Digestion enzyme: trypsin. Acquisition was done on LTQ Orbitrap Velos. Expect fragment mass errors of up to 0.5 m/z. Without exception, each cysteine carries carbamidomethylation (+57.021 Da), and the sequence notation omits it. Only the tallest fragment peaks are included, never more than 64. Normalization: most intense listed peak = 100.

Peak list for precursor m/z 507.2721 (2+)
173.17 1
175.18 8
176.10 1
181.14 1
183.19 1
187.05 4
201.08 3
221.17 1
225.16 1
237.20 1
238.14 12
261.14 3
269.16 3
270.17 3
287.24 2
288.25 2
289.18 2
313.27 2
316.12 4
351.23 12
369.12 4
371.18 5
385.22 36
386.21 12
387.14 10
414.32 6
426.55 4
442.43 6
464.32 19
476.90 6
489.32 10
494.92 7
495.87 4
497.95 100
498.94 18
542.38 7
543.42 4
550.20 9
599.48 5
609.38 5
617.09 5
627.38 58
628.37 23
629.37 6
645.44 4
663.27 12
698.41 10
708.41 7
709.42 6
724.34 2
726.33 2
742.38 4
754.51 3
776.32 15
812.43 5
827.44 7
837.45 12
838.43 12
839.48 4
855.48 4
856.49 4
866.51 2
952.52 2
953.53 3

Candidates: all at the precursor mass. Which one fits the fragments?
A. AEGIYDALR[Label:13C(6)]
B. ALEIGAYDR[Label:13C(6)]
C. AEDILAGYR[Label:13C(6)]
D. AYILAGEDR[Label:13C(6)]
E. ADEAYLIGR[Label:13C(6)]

Best fit: E

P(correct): 99%
Explained peaks: 497.95 p-H2O++, 627.38 y5+, 628.37 y5+ M+1, 464.32 y4+, 776.32 b7+, 351.23 y3+, 238.14 y2+, 663.27 b6+, 387.14 b4+, 698.41 y6+, 550.20 b5+, 827.44 y7+, 414.32 y7++, 609.38 y5-H2O+, 369.12 b4-H2O+, 187.05 b2+, 316.12 b3+, 181.14 y1+